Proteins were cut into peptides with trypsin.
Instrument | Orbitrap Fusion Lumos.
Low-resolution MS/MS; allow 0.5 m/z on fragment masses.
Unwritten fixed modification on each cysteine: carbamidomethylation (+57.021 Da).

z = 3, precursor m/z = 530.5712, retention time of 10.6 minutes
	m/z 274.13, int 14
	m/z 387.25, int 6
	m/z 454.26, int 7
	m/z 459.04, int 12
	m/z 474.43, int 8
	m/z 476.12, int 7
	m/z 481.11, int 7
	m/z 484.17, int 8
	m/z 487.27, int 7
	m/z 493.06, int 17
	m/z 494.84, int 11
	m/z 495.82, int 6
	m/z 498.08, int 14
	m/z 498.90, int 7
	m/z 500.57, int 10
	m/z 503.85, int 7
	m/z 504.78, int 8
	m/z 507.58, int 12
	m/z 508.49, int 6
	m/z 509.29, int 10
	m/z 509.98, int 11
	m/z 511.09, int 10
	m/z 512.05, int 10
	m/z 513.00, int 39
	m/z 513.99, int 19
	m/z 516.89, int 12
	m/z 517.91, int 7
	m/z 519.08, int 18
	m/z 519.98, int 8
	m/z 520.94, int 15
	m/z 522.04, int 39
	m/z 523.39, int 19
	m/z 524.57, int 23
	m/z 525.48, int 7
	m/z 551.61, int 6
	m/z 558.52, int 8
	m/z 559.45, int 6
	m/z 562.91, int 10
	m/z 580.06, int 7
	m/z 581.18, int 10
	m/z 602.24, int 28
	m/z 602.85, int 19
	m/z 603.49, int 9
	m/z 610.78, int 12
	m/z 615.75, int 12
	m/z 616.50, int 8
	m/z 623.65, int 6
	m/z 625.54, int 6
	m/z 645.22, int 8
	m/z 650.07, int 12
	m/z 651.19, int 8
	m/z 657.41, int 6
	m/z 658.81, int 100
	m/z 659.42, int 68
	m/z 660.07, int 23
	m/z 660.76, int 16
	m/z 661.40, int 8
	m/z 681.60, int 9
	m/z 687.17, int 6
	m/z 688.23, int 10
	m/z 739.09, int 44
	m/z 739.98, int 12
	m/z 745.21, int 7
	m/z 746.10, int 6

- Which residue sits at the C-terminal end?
  Arginine (R).

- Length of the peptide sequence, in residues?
  The peptide is 13 residues long.

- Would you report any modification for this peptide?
  The answer is no.

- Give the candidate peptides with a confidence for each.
  LCLSEHSSDDDRR [99%]

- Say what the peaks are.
  524.57: parent-H2O(3+)
558.52: y9(2+)
602.24: y10(2+)
658.81: y11(2+)
739.09: y12(2+)